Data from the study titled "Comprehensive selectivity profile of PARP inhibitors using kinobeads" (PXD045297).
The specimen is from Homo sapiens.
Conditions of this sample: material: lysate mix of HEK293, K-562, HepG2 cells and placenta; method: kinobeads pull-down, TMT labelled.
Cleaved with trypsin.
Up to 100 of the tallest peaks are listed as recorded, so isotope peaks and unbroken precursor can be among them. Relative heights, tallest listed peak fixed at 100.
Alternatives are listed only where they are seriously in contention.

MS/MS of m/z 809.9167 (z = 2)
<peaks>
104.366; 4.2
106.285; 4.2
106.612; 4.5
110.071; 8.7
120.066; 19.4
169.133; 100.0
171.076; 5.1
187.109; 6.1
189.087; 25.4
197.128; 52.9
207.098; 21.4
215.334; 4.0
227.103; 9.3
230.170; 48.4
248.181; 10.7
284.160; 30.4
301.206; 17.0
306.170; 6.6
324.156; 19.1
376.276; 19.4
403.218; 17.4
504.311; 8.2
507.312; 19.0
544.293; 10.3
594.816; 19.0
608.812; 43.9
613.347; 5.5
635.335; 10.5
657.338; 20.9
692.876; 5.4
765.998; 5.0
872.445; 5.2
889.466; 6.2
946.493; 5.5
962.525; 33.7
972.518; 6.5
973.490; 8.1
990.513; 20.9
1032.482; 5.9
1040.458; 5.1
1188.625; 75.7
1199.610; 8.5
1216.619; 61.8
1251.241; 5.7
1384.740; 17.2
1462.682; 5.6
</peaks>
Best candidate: [TMT6plex]-YRPENTPEPVST - firm, 99%
Molecular formula: C68[13C]4H112N17[15N]O24 | Precursor error: -0.8 ppm | Share of listed intensity explained: 57% | Bond coverage: 7 of 11 | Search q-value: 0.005 | Protein match: Tyrosine-protein kinase Yes (YES1, P07947) | Protein's organism: Homo sapiens | Precursor neutral mass: 1617.819 Da | Peptide ends: one end was not made by the enzyme | Order not shown by the fragments: Y1-N5
Ions assigned:
* 1188.63 = a8+
* 1216.62 = b8+
* 230.17 = intact tag
* 608.81 = b8++
* 962.53 = a6+
* 284.16 = int. PVS
* 189.09 = y2-H2O+
* 207.10 = y2+
* 657.34 = b9++
* 990.51 = b6+
* 120.07 = y1+
* 324.16 = int. PEP
* 403.22 = y4+
* 544.29 = b7++
* 1199.61 = b8-NH3+
* 973.49 = b6-NH3+
* 306.17 = y3+
* 972.52 = b6-H2O+
* 889.47 = b5+
* 872.45 = b5-NH3+